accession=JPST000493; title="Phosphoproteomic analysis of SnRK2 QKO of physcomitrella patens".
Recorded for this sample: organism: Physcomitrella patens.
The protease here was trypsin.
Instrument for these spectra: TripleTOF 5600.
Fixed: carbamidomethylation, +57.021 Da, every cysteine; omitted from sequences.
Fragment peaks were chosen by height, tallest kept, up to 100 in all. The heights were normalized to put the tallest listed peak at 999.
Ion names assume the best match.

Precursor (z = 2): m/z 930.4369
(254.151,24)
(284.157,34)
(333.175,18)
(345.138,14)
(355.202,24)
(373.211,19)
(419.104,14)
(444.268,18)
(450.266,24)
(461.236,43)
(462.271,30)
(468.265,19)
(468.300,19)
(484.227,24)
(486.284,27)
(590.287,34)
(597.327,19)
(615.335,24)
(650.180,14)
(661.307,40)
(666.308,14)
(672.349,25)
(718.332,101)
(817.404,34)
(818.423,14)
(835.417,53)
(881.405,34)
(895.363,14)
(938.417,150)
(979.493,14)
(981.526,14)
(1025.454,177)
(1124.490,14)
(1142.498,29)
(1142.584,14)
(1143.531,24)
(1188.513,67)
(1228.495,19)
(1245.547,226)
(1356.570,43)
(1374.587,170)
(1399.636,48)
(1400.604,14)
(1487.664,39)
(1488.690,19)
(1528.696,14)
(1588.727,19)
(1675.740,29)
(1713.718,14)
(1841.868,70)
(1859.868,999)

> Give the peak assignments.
[(1859.868, "prec"), (1245.547, "y12"), (1025.454, "y10"), (1374.587, "y13"), (938.417, "y9"), (718.332, "y7"), (1188.513, "y11"), (835.417, "b8"), (1399.636, "b14"), (461.236, "y4"), (1356.570, "y13-H2O"), (661.307, "y6"), (1487.664, "y14"), (590.287, "y5"), (817.404, "b8-H2O"), (881.405, "y8"), (1675.740, "y16"), (486.284, "b5"), (672.349, "b7"), (355.202, "b4-H2O"), (254.151, "b3-H2O"), (615.335, "b6"), (597.327, "b6-H2O"), (373.211, "b4"), (1228.495, "y12-NH3"), (1588.727, "y15"), (333.175, "y3"), (979.493, "b10")]

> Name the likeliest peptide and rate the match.
ALSTLEGYSGYGAEQGEK
Conf.: 0.99

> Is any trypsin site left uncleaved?
Zero.

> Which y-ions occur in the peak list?
y3, y4, y5, y6, y7, y8, y9, y10, y11, y12, y13, y14, y15 and y16.

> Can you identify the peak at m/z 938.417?
The peak at m/z 938.417 comes from y9, that is, the last 9 residues (GYGAEQGEK), charge 1+.

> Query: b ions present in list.
b4, b5, b6, b7, b8, b10 and b14.